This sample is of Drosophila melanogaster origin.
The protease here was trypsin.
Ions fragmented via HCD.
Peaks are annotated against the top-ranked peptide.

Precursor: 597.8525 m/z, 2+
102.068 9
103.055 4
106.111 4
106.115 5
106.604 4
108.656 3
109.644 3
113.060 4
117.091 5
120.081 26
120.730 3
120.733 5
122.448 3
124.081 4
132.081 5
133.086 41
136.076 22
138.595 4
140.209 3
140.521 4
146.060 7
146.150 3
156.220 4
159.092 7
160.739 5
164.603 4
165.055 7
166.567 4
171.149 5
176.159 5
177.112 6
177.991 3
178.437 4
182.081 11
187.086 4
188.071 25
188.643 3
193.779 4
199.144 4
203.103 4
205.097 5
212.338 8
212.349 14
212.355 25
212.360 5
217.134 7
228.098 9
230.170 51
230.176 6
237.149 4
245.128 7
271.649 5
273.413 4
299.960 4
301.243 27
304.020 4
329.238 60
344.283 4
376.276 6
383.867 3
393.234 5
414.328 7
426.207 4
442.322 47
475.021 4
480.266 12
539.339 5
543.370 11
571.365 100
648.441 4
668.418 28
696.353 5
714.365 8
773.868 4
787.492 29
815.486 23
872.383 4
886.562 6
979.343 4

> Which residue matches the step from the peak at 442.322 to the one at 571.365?
The spacing comes out at 129.043. That corresponds to glutamate (E), residue mass 129.043.

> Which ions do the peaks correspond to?
ion	m/z
Imm-F	120.081
Imm-Y	136.076
VV-CO internal	171.149
y1	182.081
VV internal	199.144
PF-CO internal	217.134
cleaved tag	230.170
PF internal	245.128
a1	301.243
b1	329.238
a2	414.328
b2	442.322
a3	543.370
b3	571.365
b4	668.418
a5	787.492
b5	815.486

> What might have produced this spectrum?
(tmt)-VIEPFVVY
Reliability: fairly high, 95%

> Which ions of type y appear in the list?
y1.